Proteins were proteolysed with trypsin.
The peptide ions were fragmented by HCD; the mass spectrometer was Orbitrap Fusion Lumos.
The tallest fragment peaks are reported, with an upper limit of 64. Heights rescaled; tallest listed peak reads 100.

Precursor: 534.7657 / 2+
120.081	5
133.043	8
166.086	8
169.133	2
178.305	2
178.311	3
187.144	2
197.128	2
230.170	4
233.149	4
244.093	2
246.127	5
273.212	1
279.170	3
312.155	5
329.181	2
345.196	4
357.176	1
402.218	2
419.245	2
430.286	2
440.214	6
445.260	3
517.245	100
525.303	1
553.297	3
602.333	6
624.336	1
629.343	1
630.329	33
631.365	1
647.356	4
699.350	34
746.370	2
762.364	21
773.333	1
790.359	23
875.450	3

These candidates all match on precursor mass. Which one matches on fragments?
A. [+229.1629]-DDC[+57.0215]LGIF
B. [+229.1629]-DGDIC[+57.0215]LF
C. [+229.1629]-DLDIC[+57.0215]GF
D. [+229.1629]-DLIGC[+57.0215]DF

Candidate B, [+229.1629]-DGDIC[+57.0215]LF.

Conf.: almost certain
Identified fragments: 120.081 is imm F, 133.043 is imm C(cam), 166.086 is y1, 230.170 is intact tag, 279.170 is y2, 345.196 is b1, 402.218 is b2, 517.245 is b3, 602.333 is a4, 630.329 is b4, 762.364 is a5, 790.359 is b5